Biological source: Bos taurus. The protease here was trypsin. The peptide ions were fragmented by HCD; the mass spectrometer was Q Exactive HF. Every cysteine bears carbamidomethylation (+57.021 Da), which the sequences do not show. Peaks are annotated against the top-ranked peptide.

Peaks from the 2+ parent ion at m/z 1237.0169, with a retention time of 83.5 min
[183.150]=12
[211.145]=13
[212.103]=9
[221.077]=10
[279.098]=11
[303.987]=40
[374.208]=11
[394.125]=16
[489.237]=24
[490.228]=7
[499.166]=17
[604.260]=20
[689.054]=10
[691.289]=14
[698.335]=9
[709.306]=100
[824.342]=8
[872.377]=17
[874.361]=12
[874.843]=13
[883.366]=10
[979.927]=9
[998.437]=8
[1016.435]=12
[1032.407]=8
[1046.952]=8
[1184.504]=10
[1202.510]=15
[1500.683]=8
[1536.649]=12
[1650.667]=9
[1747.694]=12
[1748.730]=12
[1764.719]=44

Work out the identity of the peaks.
221.077  y2 +DS
499.166  y4 +YD
709.306  b6
872.377  b7 +Y
1016.435  b9 +GS
1202.510  b10 +W
1536.649  b13 +GNY
1650.667  b14 +N
1764.719  b15 +N
1184.504  b20 2+
691.289  y6-H2O
998.437  b9-H2O
1747.694  b15-NH3
874.361  b15-NH3 2+
183.150  PL-CO internal
211.145  PL internal
212.103  NP internal
279.098  DY internal
374.208  PLY internal
394.125  YDD internal
489.237  PLYD internal
604.260  PLYDD internal

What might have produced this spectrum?
* LLDDHDYGSWGNYNNPLYDDS [99%]

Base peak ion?
m/z 709.306 is assigned as b6, that is, the first 6 residues (LLDDHD), charge 1+.

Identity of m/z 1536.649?
The signal at m/z 1536.649 corresponds to b13, namely the first 13 residues (LLDDHDYGSWGNY), charge 1+.

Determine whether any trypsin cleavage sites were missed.
No.

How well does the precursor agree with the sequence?
The mass error is +2.0 ppm, as the calculated m/z is 1237.0144.